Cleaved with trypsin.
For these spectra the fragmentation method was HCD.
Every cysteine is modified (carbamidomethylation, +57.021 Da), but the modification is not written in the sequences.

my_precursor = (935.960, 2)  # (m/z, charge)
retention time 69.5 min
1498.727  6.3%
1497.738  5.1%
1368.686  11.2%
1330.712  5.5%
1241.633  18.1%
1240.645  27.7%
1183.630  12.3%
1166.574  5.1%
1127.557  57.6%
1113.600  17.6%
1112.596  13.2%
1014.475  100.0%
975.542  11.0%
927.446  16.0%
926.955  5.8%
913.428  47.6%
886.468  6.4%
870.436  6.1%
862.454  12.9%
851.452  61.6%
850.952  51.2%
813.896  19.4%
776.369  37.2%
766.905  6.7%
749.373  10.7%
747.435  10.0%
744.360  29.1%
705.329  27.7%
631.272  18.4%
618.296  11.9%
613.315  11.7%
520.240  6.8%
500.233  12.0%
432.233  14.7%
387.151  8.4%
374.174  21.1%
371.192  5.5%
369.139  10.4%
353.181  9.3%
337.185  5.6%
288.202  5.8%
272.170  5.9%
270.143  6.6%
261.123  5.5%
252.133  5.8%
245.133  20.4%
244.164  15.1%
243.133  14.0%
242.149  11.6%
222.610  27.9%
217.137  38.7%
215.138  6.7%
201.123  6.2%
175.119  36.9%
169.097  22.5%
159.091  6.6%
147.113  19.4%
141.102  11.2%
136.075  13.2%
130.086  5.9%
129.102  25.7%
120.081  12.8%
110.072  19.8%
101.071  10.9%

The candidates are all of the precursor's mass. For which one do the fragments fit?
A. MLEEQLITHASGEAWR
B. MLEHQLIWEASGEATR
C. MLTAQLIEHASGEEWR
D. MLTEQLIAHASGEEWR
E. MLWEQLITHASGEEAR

A
Matching the b and y ions to the spectrum gives 19 for A, 7 for B, 4 for C, 4 for D and 4 for E.

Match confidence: 0.99
What each peak is: y1+ +R 175.119, y3+ +AW 432.233, y5+ +GE 618.296, y6+ +S 705.329, y7+ +A 776.369, y8+ +H 913.428, y9+ +T 1014.475, y10+ +I 1127.557, y11+ +L 1240.645, y12+ +Q 1368.686, y13+ +E 1497.738, y13++ 749.373, y14++ +E 813.896, y15++ +L 870.436, b2+ +ML 245.133, b3+ +E 374.174, b5+ +EQ 631.272, b6+ +L 744.360, b10+ 1166.574, a2+ 217.137, p-H2O++ 926.955, p-NH3++ 927.446, internal-IT 215.138, internal-QL 242.149, internal-LE 243.133, internal-EQL-H2O 353.181, internal-EEQ-H2O 369.139, internal-EQL 371.192, internal-EEQ 387.151, internal-LEEQ 500.233, imm. Q 101.071, imm. H 110.072, imm. W 159.091